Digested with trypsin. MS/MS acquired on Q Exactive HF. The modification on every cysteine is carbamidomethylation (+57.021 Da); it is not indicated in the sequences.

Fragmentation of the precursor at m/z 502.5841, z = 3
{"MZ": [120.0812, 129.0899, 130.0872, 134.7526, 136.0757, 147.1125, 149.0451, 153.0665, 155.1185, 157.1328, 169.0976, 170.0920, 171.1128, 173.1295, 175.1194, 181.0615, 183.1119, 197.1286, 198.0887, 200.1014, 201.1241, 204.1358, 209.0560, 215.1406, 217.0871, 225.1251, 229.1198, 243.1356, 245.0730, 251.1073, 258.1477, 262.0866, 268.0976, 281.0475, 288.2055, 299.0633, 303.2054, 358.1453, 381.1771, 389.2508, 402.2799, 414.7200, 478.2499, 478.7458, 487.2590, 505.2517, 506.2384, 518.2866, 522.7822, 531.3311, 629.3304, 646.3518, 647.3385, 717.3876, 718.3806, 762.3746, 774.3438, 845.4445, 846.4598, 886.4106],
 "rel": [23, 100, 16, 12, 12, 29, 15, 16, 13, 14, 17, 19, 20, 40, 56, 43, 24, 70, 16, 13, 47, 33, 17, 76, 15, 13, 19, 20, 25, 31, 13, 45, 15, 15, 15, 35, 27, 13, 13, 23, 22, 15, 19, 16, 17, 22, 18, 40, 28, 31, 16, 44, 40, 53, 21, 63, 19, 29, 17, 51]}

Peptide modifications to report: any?
Yes - oxidation on M2.

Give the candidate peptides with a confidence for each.
1) NM(+15.99)SIAQQADEVRK - confident, 99%

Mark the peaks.
130.09  y1-NH3
147.11  y1
198.09  b2-CH4SO
262.09  b2
402.28  y3
414.72  y7-NH3(2+)
478.25  y8-H2O(2+)
478.75  y8-NH3(2+)
487.26  y8(2+)
522.78  y9(2+)
531.33  y4
629.33  y5-NH3
646.35  y5
717.39  y6
845.44  y7

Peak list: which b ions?
b2.

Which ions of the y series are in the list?
y1, y3, y4, y5, y6, y7, y8 and y9.